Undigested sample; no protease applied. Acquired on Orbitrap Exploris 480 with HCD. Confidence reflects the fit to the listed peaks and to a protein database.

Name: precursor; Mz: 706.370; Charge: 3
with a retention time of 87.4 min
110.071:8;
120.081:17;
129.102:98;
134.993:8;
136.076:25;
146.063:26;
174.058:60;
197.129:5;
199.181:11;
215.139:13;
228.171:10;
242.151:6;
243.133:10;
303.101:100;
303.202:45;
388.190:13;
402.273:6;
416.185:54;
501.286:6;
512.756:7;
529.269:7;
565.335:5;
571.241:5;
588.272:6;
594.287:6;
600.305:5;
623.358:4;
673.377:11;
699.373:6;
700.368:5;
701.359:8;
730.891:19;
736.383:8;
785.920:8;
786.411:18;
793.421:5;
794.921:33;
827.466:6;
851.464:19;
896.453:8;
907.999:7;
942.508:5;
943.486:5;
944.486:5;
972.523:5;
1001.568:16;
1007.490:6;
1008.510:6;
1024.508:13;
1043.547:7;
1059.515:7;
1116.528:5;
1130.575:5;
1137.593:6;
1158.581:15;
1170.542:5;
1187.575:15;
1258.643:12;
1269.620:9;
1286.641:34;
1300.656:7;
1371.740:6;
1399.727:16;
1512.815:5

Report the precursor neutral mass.
With 1.00728 as the proton mass, (m/z − 1.00728) × 3 = 2116.088 Da.

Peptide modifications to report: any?
Modified: yes (acetylation on the N-terminus).

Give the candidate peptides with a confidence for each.
[Acetyl]-MELIQDTSRPPLEYVKGV, 99%

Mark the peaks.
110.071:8 [?];
120.081:17 [?];
129.102:98 [?];
134.993:8 [?];
136.076:25 [imm Y];
146.063:26 [a1];
174.058:60 [b1];
197.129:5 [?];
199.181:11 [?];
215.139:13 [internal-EL-CO];
228.171:10 [internal-VK];
242.151:6 [internal-IQ];
243.133:10 [internal-EL];
303.101:100 [b2];
303.202:45 [y3];
388.190:13 [a3];
402.273:6 [y4];
416.185:54 [b3];
501.286:6 [y9²⁺];
512.756:7 [?];
529.269:7 [b4];
565.335:5 [y5];
571.241:5 [?];
588.272:6 [?];
594.287:6 [?];
600.305:5 [internal-PPLEY];
623.358:4 [?];
673.377:11 [y12²⁺];
699.373:6 [internal-PPLEYV];
700.368:5 [precursor-H2O³⁺];
701.359:8 [?];
730.891:19 [y13²⁺];
736.383:8 [?];
785.920:8 [y14-H2O²⁺];
786.411:18 [y14-NH3²⁺];
793.421:5 [?];
794.921:33 [y14²⁺];
827.466:6 [?];
851.464:19 [y15²⁺];
896.453:8 [?];
907.999:7 [y16²⁺];
942.508:5 [?];
943.486:5 [?];
944.486:5 [?];
972.523:5 [y17²⁺];
1001.568:16 [y9];
1007.490:6 [?];
1008.510:6 [?];
1024.508:13 [?];
1043.547:7 [?];
1059.515:7 [?];
1116.528:5 [b9];
1130.575:5 [?];
1137.593:6 [?];
1158.581:15 [?];
1170.542:5 [?];
1187.575:15 [?];
1258.643:12 [?];
1269.620:9 [?];
1286.641:34 [?];
1300.656:7 [?];
1371.740:6 [?];
1399.727:16 [?];
1512.815:5 [?]

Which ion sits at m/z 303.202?
m/z 303.202: y3, the last 3 residues (KGV), charge 1+.